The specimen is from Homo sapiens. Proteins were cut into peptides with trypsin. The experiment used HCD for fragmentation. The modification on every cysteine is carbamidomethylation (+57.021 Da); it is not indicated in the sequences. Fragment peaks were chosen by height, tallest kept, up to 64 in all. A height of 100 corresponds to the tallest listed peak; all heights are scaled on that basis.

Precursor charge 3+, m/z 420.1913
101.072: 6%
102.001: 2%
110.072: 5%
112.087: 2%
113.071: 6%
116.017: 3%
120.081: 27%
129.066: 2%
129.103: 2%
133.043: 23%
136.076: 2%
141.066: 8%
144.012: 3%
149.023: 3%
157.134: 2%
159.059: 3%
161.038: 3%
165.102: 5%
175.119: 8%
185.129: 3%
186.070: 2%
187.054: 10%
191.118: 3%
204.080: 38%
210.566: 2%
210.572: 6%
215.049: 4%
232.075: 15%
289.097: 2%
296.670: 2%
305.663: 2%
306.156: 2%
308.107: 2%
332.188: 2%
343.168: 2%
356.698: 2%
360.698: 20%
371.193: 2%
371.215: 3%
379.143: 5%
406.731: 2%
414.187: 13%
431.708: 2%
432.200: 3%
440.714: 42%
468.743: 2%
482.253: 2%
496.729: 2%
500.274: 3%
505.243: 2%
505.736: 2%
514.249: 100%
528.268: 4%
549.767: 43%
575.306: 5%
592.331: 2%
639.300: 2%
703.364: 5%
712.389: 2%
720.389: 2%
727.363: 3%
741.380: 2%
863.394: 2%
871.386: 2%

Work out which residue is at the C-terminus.
Arginine (R)

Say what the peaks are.
GA-CO internal = 101.072; immonium R-NH3 = 112.087; immonium F = 120.081; GA internal = 129.066; a_1+ = 133.043; y_1+ = 175.119; a_2+ = 204.080; b_2+ = 232.075; CGA internal = 289.097; y_5++ = 296.670; FC internal = 308.107; y_6++ = 332.188; y_9+++ = 343.168; y_7++ = 360.698; y_3-NH3+ = 371.215; b_3+ = 379.143; prec-H2O+++ = 414.187; y_8-NH3++ = 432.200; y_8++ = 440.714; y_9-NH3++ = 505.736; y_9++ = 514.249; y_10++ = 549.767; y_5-NH3+ = 575.306; y_5+ = 592.331; y_7-NH3+ = 703.364; y_7+ = 720.389; y_8-NH3+ = 863.394

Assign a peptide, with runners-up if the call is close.
CAFCGAGFGRR (high)